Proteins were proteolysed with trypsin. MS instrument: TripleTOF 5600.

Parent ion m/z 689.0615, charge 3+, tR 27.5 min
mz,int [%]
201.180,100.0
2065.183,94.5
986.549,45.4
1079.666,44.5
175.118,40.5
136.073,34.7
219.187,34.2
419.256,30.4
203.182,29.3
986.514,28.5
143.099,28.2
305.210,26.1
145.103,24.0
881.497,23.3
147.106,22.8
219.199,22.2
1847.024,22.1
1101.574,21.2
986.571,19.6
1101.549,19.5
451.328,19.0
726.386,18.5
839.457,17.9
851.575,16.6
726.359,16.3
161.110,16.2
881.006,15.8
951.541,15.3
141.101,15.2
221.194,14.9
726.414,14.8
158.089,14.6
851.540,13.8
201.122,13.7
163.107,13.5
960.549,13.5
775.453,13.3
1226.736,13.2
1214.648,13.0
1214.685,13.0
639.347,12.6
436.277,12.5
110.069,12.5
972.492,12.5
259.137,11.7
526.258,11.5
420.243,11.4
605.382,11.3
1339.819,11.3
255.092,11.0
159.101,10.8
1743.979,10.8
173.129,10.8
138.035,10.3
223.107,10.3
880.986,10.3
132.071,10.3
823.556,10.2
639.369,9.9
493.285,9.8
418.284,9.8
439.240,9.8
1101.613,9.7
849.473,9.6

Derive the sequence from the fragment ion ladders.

Converting the precursor at m/z 689.0615 (3+) to neutral mass gives 2064.163 Da.

y series, reading in from the C-terminus, initial value water plus a proton (19.018):
y1 175.118: +156.100 = R
y? 526.258: +351.140 = residues not identified by this step
y? 639.347: +113.089 = L/I
y? 726.386: +87.039 = S
y? 839.457: +113.071 = L/I
y? 986.514: +147.057 = F
y? 1101.549: +115.035 = D
y? 1214.648: +113.099 = L/I
From the final y ion to the full peptide (MH+): 850.52 = residues not identified by this step

The b ladder begins at 1.007 (a proton) and is read from the N-terminus:
b1 419.256: +418.249 = N with the terminal +304.21
b2 851.540: +432.284 = K(+304.21)
b4 1079.666: +228.126 = a gap that could be D + L/I, or E + V
b5 1226.736: +147.070 = F
b6 1339.819: +113.083 = L/I

Sequence with mass gaps: (itraq8)-NK(itraq8)LDFLSL<351.140>R. L = Leu or Ile.

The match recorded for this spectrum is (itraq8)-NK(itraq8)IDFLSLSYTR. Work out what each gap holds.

SYT accounts for the 351.140 gap (calc. 351.143).
Calculated mass 2064.183 Da; observed 2064.163 Da.

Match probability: 99%
Ions assigned: 158.089 y1-NH3, 175.118 y1, 259.137 y2-NH3, 305.210 cleaved tag, 419.256 b1, 420.243 y7 2+, 526.258 y4, 639.347 y5, 726.386 y6, 823.556 a2, 839.457 y7, 851.540 b2, 986.514 y8, 1079.666 b4, 1101.549 y9, 1214.648 y10, 1226.736 b5, 1339.819 b6, 2065.183 p